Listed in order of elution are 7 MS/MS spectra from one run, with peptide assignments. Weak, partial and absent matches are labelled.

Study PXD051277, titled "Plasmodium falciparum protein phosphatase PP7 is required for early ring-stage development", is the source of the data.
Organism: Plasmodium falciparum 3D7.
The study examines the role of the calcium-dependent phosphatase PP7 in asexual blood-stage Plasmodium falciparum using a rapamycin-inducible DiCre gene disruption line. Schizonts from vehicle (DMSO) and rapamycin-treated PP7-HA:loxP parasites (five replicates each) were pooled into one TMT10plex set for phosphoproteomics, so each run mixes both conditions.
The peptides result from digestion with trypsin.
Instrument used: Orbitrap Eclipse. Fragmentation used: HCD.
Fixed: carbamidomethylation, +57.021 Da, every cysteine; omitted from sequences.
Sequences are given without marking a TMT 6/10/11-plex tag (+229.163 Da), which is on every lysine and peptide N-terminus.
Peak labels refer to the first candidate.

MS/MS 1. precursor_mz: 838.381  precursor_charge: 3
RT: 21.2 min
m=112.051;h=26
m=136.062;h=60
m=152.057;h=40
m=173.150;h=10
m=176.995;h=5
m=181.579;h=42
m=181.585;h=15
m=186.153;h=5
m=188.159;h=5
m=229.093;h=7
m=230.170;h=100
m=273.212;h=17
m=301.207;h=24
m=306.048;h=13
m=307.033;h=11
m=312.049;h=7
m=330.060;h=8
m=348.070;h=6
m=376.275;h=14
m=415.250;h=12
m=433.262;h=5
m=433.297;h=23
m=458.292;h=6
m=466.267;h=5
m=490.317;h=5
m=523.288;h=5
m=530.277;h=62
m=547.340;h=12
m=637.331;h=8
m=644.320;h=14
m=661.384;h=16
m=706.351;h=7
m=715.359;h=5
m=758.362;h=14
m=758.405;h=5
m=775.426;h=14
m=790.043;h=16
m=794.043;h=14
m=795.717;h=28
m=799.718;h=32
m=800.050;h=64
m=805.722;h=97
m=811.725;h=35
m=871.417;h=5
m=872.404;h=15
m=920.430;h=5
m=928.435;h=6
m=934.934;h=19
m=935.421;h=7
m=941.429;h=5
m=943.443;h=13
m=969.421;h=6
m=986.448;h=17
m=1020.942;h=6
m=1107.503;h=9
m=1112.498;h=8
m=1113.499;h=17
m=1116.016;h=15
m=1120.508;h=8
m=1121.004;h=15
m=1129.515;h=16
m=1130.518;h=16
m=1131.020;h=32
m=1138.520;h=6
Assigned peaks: 230.170: whole tag, 273.212: a1, 301.207: b1, 376.275: y1, 415.250: b2, 433.297: y2, 466.267: y6²⁺, 523.288: y7²⁺, 530.277: b3, 547.340: y3, 637.331: y9²⁺, 644.320: b4, 661.384: y4, 715.359: y11-H3PO4²⁺, 758.362: b5, 758.405: y5-NH3, 775.426: y5, 805.722: parent-H3PO4³⁺, 872.404: b6, 943.443: y15-H3PO4²⁺, 969.421: b7-NH3, 986.448: b7
Plausible peptides:
- ANDNNNNSS[Phospho]NNNRNNNGK - moderate, 70%
- ANDNNNNS[Phospho]SNNNRNNNGK - very weak, 30%
Positional isomers that this scan does not fully resolve.

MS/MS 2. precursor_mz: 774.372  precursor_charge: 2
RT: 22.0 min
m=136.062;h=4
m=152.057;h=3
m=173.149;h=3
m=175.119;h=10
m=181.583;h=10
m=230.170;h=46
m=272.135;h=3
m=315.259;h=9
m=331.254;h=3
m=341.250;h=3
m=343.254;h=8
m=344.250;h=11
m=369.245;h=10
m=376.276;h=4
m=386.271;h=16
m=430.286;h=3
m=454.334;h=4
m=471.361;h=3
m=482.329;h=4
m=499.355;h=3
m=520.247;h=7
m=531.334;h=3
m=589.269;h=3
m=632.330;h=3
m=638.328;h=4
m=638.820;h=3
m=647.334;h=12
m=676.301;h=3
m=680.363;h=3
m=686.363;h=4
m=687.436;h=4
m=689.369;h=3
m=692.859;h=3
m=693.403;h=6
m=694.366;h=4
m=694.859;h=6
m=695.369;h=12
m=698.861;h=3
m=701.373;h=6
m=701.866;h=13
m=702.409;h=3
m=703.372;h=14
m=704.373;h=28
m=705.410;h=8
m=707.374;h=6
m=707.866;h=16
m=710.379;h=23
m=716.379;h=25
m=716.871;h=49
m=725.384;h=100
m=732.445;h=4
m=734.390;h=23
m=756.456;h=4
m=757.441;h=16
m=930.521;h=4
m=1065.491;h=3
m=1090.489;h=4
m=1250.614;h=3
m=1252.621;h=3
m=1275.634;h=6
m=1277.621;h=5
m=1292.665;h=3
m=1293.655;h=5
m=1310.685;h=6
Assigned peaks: 175.119: y1, 230.170: whole tag, 272.135: y2-NH3, 315.259: a1, 343.254: b1, 430.286: b2, 520.247: y5, 531.334: b3, 589.269: y6-H3PO4, 638.328: b11-H3PO4²⁺, 676.301: y7-H3PO4, 725.384: parent-H3PO4²⁺, 756.456: b5-H2O, 757.441: b5-NH3, 930.521: b7-H3PO4
Plausible peptides:
- ISTSRSS[Phospho]GSSNR - moderate, 80%
- ISTSRS[Phospho]SGSSNR - very weak, 10%
Positional isomers that this scan does not fully resolve.

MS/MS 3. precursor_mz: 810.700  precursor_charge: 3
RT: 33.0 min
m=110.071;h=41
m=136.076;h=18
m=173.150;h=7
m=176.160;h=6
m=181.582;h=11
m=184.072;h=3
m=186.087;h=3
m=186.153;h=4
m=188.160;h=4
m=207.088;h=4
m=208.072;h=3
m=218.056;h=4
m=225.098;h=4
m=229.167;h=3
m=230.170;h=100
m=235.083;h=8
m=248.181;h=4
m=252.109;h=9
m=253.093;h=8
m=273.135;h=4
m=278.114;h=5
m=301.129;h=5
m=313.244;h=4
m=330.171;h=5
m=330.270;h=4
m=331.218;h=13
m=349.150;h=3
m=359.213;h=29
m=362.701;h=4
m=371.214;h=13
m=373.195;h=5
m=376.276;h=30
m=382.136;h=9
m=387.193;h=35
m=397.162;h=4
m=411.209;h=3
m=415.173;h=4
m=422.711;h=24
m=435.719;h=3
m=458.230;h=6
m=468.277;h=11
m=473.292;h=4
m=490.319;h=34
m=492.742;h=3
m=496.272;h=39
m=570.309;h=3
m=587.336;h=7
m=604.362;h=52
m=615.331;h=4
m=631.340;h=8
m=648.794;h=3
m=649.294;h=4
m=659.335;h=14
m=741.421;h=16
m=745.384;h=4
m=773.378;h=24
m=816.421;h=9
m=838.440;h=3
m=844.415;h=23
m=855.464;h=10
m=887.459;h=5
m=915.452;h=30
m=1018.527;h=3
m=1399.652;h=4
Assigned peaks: 110.071: H immonium, 136.076: Y immonium, 186.087: int(NA), 230.170: whole tag, 252.109: int(NH), 273.135: int(HY-CO), 278.114: int(YN), 301.129: int(HY), 330.171: b3²⁺, 331.218: a1, 349.150: int(YNA), 359.213: b1, 362.701: y4-NH3²⁺, 371.214: y4²⁺, 376.276: y1, 387.193: b4²⁺, 415.173: int(HYN), 422.711: b5²⁺, 458.230: b6²⁺, 468.277: a2, 473.292: y2-NH3, 490.319: y2, 492.742: b7-H3PO4²⁺, 496.272: b2, 587.336: y3-NH3, 604.362: y3, 631.340: a3, 659.335: b3, 741.421: y4, 745.384: a4, 773.378: b4, 816.421: a5, 838.440: y5-NH3, 844.415: b5, 855.464: y5, 887.459: a6, 915.452: b6, 1018.527: y6
Plausible peptides:
- EHYNAAS[Phospho]SNEYNHNNK - strong, 85%
- EHYNAASS[Phospho]NEYNHNNK - very weak, 15%
Positional isomers that this scan does not fully resolve.

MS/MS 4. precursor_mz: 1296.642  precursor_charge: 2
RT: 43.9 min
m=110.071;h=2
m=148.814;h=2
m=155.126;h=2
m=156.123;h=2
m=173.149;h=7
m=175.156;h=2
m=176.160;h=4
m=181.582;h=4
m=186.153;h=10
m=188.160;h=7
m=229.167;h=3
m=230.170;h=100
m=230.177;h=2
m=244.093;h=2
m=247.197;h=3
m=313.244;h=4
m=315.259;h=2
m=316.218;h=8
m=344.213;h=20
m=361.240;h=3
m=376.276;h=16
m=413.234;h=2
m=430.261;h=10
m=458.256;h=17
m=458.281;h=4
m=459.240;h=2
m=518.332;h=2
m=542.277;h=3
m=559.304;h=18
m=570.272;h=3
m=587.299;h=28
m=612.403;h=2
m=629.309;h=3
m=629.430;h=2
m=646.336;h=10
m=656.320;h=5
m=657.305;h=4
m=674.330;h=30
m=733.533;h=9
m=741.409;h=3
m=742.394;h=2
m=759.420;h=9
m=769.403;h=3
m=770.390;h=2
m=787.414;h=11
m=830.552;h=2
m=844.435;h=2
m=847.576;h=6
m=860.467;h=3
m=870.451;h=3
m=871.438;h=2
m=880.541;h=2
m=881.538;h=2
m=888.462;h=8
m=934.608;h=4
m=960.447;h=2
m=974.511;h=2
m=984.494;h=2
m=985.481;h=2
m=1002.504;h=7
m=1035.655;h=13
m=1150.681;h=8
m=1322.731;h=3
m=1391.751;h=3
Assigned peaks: 230.170: whole tag, 244.093: int(NE), 316.218: a1, 344.213: b1, 376.276: y1, 430.261: a2, 458.256: b2, 559.304: a3, 570.272: b3-NH3, 587.299: b3, 646.336: a4, 656.320: b4-H2O, 657.305: b4-NH3, 674.330: b4, 733.533: y2, 759.420: a5, 769.403: b5-H2O, 770.390: b5-NH3, 787.414: b5, 830.552: y3-NH3, 847.576: y3, 860.467: a6, 870.451: b6-H2O, 871.438: b6-NH3, 888.462: b6, 934.608: y4, 974.511: a7, 984.494: b7-H2O, 985.481: b7-NH3, 1002.504: b7, 1035.655: y5, 1150.681: y6, 1322.731: y8, 1391.751: y9-H3PO4
Plausible peptides:
- NNESLTNTS[Phospho]GDDTSNKK - moderate, 75%
- NNESLTNT[Phospho]SGDDTSNKK - very weak, 20%
Positional isomers that this scan does not fully resolve.

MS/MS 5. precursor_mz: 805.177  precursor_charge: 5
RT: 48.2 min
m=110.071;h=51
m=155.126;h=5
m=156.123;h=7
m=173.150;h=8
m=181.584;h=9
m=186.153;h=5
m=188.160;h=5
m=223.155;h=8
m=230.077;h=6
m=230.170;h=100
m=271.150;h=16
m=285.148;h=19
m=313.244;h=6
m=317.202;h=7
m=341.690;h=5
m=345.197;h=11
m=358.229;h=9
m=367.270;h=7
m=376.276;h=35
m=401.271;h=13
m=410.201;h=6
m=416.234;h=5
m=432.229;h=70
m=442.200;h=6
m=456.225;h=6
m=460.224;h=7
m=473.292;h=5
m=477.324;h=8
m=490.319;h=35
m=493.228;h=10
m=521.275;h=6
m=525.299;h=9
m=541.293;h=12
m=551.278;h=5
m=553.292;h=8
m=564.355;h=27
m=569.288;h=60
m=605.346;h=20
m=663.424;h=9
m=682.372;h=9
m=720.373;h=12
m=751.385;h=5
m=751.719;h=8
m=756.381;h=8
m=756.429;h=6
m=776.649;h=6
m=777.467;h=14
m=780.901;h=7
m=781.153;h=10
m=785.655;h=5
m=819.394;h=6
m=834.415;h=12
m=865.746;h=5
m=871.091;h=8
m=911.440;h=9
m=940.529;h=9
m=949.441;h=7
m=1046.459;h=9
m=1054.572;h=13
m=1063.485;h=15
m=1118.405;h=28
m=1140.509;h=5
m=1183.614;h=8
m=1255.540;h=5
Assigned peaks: 110.071: H immonium, 230.077: int(ND), 230.170: whole tag, 285.148: b3²⁺, 317.202: b1, 341.690: b4²⁺, 376.276: y1, 432.229: b2, 456.225: b6²⁺, 473.292: y2-NH3, 490.319: y2, 541.293: a3, 551.278: b3-H2O, 569.288: b3, 605.346: y3, 682.372: b4, 720.373: y4, 834.415: y5, 911.440: b6, 949.441: y6, 1046.459: y7-NH3, 1063.485: y7, 1140.509: b8, 1255.540: b9
Plausible peptides:
- SDHINDNDDNKNDNKS[Phospho]DHINDNDDNK - very strong, 99%

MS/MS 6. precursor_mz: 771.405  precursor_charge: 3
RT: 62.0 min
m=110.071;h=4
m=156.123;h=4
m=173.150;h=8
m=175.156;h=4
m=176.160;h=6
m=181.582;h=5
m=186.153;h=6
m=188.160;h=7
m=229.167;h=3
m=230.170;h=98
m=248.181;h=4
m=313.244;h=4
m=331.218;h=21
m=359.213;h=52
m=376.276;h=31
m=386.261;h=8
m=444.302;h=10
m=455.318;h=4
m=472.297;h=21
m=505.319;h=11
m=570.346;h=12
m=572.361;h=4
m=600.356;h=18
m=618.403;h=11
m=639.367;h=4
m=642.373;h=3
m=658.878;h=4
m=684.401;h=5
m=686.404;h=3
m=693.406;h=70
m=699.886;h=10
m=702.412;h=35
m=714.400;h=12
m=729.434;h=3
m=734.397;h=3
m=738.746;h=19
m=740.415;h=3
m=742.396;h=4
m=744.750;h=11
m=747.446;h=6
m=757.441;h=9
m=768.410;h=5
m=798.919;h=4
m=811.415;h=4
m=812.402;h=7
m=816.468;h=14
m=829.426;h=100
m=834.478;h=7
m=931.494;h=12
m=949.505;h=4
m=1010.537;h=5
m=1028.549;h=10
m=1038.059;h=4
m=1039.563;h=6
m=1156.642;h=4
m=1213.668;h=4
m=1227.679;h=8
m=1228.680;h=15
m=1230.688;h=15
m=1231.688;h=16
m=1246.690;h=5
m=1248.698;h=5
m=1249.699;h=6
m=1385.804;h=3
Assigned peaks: 230.170: whole tag, 331.218: a1, 359.213: b1, 376.276: y1, 444.302: a2, 455.318: int(PK), 472.297: b2, 505.319: y2, 570.346: int(DPK), 572.361: a3, 600.356: b3, 618.403: y3, 642.373: b7²⁺, 686.404: a4, 693.406: y8-H3PO4²⁺, 699.886: b8²⁺, 714.400: b4, 729.434: y4-H2O, 734.397: b9-H3PO4²⁺, 738.746: parent-H3PO4³⁺, 742.396: y8²⁺, 747.446: y4, 798.919: b10-H3PO4²⁺, 811.415: b5-H2O, 812.402: b5-NH3, 816.468: y5-H3PO4, 829.426: b5, 931.494: y6-H3PO4, 1385.804: y8-H3PO4
Plausible peptides:
- EIQNDPKDS[Phospho]ELEK - very strong, 99%

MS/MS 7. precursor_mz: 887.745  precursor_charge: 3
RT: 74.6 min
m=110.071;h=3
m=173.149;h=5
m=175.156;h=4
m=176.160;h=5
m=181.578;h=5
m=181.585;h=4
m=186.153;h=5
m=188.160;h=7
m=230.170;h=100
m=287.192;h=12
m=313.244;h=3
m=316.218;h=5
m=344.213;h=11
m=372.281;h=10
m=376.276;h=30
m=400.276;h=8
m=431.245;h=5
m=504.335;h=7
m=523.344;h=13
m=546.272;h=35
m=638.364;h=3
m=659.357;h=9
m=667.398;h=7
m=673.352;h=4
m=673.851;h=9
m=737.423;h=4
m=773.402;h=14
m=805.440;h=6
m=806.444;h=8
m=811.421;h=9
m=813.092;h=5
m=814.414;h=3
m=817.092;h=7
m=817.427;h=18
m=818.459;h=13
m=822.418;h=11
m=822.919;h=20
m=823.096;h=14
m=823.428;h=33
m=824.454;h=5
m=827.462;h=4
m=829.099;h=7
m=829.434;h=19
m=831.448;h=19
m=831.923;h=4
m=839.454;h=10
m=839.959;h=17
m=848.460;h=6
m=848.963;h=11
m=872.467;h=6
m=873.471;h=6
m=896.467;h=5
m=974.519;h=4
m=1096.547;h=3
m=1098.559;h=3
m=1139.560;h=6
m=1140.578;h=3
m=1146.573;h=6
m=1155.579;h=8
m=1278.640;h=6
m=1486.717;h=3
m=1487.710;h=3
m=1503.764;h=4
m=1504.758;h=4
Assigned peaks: 230.170: whole tag, 316.218: a1, 344.213: b1, 376.276: y1, 431.245: b2, 504.335: y2, 546.272: b3, 659.357: b4, 667.398: y3, 673.352: b10²⁺, 773.402: b5, 872.467: b6, 873.471: b6+i
Plausible peptides:
- NSDINVTTRDLSDS[Phospho]S[Phospho]YQK - weak, 40%
- NSDINVTTRDLS[Phospho]DSS[Phospho]YQK - very weak, 30%
- NSDINVTTRDLS[Phospho]DS[Phospho]SYQK - very weak, 20%
Positional isomers that this scan does not fully resolve.